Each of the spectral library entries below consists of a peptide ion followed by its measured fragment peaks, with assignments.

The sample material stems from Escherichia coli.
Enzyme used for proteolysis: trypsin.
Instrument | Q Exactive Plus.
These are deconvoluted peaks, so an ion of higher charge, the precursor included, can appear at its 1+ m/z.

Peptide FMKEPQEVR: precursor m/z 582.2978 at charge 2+
  105.346 / 2
  112.051 / 4
  120.081 / 15 [immonium F]
  129.102 / 55
  136.076 / 17
  152.057 / 4
  157.134 / 2
  158.523 / 6
  170.252 / 2
  175.119 / 5 [y1]
  176.038 / 2
  176.692 / 2
  178.053 / 6
  182.288 / 2
  203.118 / 21
  205.089 / 3
  240.134 / 10
  251.122 / 28 [a2]
  274.188 / 9 [y2]
  279.115 / 3 [b2]
  403.226 / 2 [y3]
  408.454 / 4
  451.126 / 3
  508.765 / 5 [y8^2+]
  533.514 / 2
  536.253 / 20 [b4]
  617.323 / 2
  628.341 / 96 [y5]
  634.118 / 4
  739.371 / 4 [y6-H2O]
  757.380 / 35 [y6]
  789.319 / 2
  851.422 / 31
  885.479 / 85 [y7]
  901.240 / 7
  1163.587 / 100 [precursor]
Posterior probability: 99%

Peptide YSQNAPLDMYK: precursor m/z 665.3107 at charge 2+
  101.071 / 26 [immonium Q]
  105.067 / 1
  129.102 / 8 [y1-H2O]
  130.086 / 3 [y1-NH3]
  136.065 / 2
  136.076 / 78 [immonium Y]
  147.113 / 11 [y1]
  152.056 / 2
  158.623 / 3
  160.042 / 6
  171.075 / 1
  175.119 / 2
  176.020 / 28
  178.053 / 30
  178.086 / 3
  186.087 / 2 [int NA]
  194.030 / 4
  210.025 / 8
  216.098 / 9 [int SQ]
  216.759 / 4
  222.024 / 2
  223.108 / 20 [a2]
  226.081 / 3
  233.091 / 3 [b2-H2O]
  234.079 / 2
  243.108 / 6 [int QN]
  244.064 / 61
  251.103 / 12 [b2]
  260.040 / 2
  262.074 / 6
  278.052 / 2
  285.143 / 2
  306.669 / 1
  310.175 / 11 [y2]
  326.171 / 12 [int PLD]
  330.137 / 3 [int SQN]
  349.149 / 1
  351.207 / 1
  361.151 / 7 [b3-H2O]
  379.158 / 2 [b3]
  393.729 / 1
  401.178 / 5 [int SQNA]
  417.937 / 1
  429.216 / 1
  437.083 / 1
  438.069 / 3
  441.215 / 15 [y3]
  448.185 / 1
  455.098 / 20
  457.212 / 4 [int PLDM]
  493.204 / 2 [b4]
  497.250 / 2
  519.216 / 2
  540.264 / 3 [y9^2+]
  547.219 / 1 [b5-NH3]
  556.245 / 12 [y4]
  564.240 / 9 [b5]
  592.281 / 1
  620.273 / 4 [int PLDMY]
  621.287 / 2
  630.994 / 3
  634.474 / 2
  647.786 / 1
  656.306 / 2 [precursor-H2O^2+]
  669.323 / 6 [y5]
  748.375 / 2 [y6-H2O]
  766.378 / 100 [y6]
  817.411 / 2
  837.414 / 35 [y7]
  842.392 / 2
  934.422 / 7 [y8-NH3]
  945.516 / 12
  951.457 / 51 [y8]
  1061.508 / 20 [y9-H2O]
  1062.487 / 12 [y9-NH3]
  1079.511 / 7 [y9]
  1149.516 / 3 [y10-NH3]
  1159.527 / 1
  1166.547 / 12 [y10]
  1167.530 / 3
  1329.658 / 16
  1353.829 / 2
Posterior probability: 99%